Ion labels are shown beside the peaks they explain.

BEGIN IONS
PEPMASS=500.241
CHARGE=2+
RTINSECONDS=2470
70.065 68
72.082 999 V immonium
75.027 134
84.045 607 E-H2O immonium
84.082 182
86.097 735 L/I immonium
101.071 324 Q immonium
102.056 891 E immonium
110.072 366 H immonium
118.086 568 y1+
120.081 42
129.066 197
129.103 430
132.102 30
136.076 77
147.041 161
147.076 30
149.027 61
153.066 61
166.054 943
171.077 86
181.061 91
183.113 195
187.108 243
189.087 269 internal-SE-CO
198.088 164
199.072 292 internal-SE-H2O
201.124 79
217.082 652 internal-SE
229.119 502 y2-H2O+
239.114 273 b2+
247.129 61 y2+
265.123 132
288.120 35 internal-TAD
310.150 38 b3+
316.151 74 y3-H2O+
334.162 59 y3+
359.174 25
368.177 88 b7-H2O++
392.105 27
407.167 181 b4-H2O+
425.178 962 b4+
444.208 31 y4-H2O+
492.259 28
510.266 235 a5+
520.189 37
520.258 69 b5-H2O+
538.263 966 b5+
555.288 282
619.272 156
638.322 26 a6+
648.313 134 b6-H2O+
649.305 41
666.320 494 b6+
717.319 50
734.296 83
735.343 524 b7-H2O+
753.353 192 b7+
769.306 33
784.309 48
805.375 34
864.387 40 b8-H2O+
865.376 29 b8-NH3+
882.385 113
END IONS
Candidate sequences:
1. HTADIQSEV (0.99)
Modified residues: none; Chemical formula: C41H66N12O17; Explained intensity: 71%; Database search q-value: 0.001; Organism: Homo sapiens; Measured neutral mass: 998.467 Da

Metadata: The sample comes from Homo sapiens. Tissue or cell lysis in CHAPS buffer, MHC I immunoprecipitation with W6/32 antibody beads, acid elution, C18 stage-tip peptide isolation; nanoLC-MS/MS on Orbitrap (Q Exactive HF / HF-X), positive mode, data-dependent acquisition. Recorded for this sample: extract: MHC class I immunoprecipitated peptides. No protease step here; the peptides were measured undigested.